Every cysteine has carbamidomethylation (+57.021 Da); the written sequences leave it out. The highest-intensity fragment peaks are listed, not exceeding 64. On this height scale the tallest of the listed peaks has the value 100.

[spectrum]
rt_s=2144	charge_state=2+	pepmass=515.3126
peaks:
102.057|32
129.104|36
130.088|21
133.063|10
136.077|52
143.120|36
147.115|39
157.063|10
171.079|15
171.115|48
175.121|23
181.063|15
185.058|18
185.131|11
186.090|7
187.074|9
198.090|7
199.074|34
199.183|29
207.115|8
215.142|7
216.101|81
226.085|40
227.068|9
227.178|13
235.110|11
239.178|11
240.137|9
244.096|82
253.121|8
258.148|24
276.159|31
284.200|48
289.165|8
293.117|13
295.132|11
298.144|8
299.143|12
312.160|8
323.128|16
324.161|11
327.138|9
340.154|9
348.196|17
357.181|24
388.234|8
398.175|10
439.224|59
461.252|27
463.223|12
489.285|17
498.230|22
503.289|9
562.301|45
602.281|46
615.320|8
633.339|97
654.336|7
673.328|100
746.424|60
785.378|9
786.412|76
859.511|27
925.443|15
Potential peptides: {"AVIIATGASAR": "99%"}
PTMs: none
Elemental formula: C44H80N14O14
Monoisotopic mass: 1028.5978 Da
Error: +12.4 ppm
Intensity explained: 31%
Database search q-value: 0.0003
Order not shown by the fragments: A1-V2, G7-A10
Marked peaks:
y7 633.34
int. GAS 216.10
y8 746.42
b3 284.20
b2 171.12
y6 562.30
a2 143.12
y5 461.25
y9 859.51
y1 175.12
int. GAS-H2O 198.09
Likely interfering peptide: NELAYYEK (2+), giving y1 147.12, b2 244.10, y2 276.16, b3 357.18, y3 439.22, y5 673.33, y6 786.41

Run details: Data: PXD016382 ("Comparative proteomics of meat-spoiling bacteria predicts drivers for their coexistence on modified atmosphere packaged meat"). The sample: material: bacterial cells; medium: meat simulation medium; time: exponential growth phase. Protease: trypsin. Acquisition details: instrument Q Exactive HF-X, fragmentation HCD.